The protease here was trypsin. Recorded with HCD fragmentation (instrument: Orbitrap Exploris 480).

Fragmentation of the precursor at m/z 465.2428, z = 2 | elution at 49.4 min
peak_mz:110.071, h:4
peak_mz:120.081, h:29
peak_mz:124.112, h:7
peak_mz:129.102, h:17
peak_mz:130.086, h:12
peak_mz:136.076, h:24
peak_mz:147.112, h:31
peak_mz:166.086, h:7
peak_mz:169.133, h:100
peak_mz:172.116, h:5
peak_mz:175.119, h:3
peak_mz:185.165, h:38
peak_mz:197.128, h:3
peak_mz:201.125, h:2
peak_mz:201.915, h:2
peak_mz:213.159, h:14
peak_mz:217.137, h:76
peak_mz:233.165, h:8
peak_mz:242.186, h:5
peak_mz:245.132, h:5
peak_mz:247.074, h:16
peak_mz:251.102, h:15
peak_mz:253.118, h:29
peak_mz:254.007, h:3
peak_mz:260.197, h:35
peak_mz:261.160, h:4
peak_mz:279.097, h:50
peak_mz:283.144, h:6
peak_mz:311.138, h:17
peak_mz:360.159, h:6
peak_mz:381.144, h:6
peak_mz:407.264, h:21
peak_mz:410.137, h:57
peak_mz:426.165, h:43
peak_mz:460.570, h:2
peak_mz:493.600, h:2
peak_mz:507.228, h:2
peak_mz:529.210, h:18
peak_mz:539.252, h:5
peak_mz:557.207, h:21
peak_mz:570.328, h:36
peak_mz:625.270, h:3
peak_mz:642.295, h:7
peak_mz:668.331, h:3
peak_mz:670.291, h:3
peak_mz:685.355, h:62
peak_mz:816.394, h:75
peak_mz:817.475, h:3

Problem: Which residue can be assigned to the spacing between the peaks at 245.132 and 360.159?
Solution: Observed difference: 115.027. Matching residue: aspartate (D). Residue mass: 115.027.

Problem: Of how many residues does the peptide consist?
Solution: Length: 7 residues.

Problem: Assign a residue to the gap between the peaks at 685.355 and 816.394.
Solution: Measured gap 131.039 versus residue mass 131.040: a match to methionine (M).

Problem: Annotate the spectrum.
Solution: y1 (147.112), y2 (260.197), y3 (407.264), y4 (570.328), y5 (685.355), y6 (816.394), b2 (245.132), b3 (360.159), b5 (670.291), y1-H2O (129.102), y1-NH3 (130.086), y2-H2O (242.186), y5-NH3 (668.331), a2 (217.137), a5 (642.295), internal-FI-CO (233.165), internal-MD (247.074), internal-DY-CO (251.102), internal-FI (261.160), internal-DY (279.097), internal-YF-CO (283.144), internal-YF (311.138), internal-MDY (410.137), internal-DYF (426.165), internal-DYFI (539.252), internal-MDYF (557.207), immonium F (120.081), immonium Y (136.076)

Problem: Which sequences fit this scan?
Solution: IMDYFIK 99%

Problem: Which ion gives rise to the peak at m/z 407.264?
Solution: The ion y3 gives the peak at m/z 407.264; it corresponds to the last 3 residues (FIK), charge 1+.